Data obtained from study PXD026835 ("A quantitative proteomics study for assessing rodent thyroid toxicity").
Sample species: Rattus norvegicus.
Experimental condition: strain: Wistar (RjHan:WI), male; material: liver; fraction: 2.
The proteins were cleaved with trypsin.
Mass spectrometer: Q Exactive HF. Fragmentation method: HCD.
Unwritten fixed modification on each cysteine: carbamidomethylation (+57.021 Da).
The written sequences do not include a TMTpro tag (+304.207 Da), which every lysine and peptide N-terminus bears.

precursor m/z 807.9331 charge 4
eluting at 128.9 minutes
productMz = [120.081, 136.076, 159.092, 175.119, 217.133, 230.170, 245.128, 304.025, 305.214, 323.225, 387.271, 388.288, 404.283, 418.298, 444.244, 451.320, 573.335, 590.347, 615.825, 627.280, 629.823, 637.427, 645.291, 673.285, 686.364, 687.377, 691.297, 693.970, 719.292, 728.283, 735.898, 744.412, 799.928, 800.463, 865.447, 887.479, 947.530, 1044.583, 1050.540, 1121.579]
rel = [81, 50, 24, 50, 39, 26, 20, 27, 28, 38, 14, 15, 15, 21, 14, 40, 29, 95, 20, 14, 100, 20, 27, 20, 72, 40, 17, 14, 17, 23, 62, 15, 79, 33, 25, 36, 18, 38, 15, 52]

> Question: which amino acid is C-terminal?
Arginine, R.

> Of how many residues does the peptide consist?
Residues: 26.

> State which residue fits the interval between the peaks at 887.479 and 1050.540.
Observed 163.061, residue mass 163.063, matched to tyrosine (Y).

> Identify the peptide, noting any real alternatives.
LGDPAEYAHLVQMVIENPFLNGEVIR, probability 0.99

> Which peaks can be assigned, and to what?
imm(F) (120.08), imm(Y) (136.08), y1 (175.12), internal-PF-CO (217.13), internal-PF (245.13), whole tag (305.21), y3 (387.27), b1 (418.30), y5 (573.34), b3 (590.35), b9++ (629.82), b10++ (686.36), y6 (687.38), b11++ (735.90), b12++ (799.93), y7 (800.46), b13++ (865.45), b6 (887.48), y8 (947.53), y9 (1044.58), b7 (1050.54), b8 (1121.58)

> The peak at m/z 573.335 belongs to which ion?
The peak at m/z 573.335 is y5: the last 5 residues (GEVIR), charge 1+.